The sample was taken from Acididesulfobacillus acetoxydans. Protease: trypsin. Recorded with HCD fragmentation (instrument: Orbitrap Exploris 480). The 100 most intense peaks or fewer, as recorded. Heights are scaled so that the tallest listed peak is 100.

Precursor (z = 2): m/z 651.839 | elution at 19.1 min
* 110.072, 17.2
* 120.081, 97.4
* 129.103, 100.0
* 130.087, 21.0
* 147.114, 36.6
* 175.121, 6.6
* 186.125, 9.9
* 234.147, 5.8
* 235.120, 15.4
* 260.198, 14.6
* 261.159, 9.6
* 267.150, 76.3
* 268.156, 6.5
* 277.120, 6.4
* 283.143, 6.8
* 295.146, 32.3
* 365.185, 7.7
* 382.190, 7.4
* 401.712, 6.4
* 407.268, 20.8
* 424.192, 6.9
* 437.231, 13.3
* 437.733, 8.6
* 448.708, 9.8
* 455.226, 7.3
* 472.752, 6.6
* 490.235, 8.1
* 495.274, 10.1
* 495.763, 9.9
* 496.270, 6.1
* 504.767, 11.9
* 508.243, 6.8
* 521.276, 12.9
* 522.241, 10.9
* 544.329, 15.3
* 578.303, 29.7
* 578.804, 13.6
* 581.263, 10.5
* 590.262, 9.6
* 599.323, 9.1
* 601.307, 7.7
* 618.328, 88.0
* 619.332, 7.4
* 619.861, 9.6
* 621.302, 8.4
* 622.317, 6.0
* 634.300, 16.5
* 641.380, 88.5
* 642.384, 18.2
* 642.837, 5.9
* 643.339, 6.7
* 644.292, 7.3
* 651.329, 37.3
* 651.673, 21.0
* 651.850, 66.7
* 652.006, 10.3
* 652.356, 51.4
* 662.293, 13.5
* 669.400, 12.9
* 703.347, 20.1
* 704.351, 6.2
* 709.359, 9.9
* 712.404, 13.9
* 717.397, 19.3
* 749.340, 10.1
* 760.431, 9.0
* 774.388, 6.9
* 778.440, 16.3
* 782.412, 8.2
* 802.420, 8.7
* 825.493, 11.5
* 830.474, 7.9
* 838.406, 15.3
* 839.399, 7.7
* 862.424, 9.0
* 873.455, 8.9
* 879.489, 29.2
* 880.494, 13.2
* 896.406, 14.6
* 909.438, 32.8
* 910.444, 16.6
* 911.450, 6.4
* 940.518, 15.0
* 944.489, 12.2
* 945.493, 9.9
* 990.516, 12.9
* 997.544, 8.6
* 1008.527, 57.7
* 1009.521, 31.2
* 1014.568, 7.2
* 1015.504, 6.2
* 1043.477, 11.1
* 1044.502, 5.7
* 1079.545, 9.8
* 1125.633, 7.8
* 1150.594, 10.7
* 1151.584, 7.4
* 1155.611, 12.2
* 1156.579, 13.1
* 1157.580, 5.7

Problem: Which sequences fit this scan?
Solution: FFETHPHFLK (near certain)

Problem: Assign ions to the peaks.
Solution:
- 147.114: y1
- 260.198: y2
- 407.268: y3
- 544.329: y4
- 641.380: y5
- 778.440: y6
- 879.489: y7
- 1008.527: y8
- 504.767: y8^2
- 1155.611: y9
- 578.303: y9^2
- 295.146: b2
- 424.192: b3
- 662.293: b5
- 896.406: b7
- 448.708: b7^2
- 1043.477: b8
- 522.241: b8^2
- 1156.579: b9
- 129.103: y1-H2O
- 130.087: y1-NH3
- 990.516: y8-H2O
- 495.763: y8-H2O^2
- 644.292: b5-H2O
- 267.150: a2
- 634.300: a5
- 642.837: prec-H2O^2
- 235.120: internal HP
- 261.159: internal FL
- 277.120: internal FE
- 382.190: internal PHF
- 495.274: internal PHFL
- 110.072: H immonium
- 120.081: F immonium
- 268.156: a2 isotope
- 496.270: y8-H2O^2 isotope
- 578.804: y9^2 isotope
- 642.384: y5 isotope
- 643.339: prec-H2O^2 isotope
- 880.494: y7 isotope
- 1157.580: b9 isotope
Likely interfering peptide: M[+15.9949]NKAELVAAVAEKTDMSK, charge 3, m/z 651.34; its peaks: y2 234.147, y3 365.185, y5 581.263, b5 590.262, b6 703.347, y6 709.359, b7 802.420, y7 838.406, b8 873.455, y8 909.438, b9 944.489, y10 1079.545